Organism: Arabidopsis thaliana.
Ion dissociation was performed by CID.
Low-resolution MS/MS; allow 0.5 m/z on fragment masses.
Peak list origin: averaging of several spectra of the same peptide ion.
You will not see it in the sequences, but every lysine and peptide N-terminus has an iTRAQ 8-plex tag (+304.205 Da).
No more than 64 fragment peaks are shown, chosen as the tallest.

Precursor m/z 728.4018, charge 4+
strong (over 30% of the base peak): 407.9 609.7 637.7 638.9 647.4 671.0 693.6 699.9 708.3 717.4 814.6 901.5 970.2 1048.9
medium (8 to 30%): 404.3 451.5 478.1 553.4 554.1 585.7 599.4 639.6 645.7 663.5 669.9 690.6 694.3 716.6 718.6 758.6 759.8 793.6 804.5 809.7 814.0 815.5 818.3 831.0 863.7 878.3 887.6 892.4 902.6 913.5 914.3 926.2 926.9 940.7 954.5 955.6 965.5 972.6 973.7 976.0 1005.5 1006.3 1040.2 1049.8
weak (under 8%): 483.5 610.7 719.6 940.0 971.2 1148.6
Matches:
#1 VPDVEKPSFM(+15.99)AIASPPSLASSR, 90%
Modified residues: oxidation on M10
Elemental formula: C115[13C]14H212N32[15N]2O39S
Calculated mass: 2909.5782 Da
Share of listed intensity explained: 37%
Cleavages seen: 8 of 21
Residues the ladder does not order: P2-K6, P7-M10, P16-R22
Explained peaks: b1 (404.3) | y8++ (407.9) | y9++ (451.5) | b2-H2O (483.5) | b6++ (638.9) | y7 (717.4) | y7 isotope (718.6) | b9++ or y20+++ (804.5) | y8 (814.6) | y8 isotope (815.5) | y16++ (818.3) | b10++ (878.3) | y9 (901.5) | y9 isotope (902.6) | b11++ (913.5) | b12++ (970.2) | y10 (972.6) | y10 isotope (973.7) | b13++ (1005.5) | b14++ (1048.9)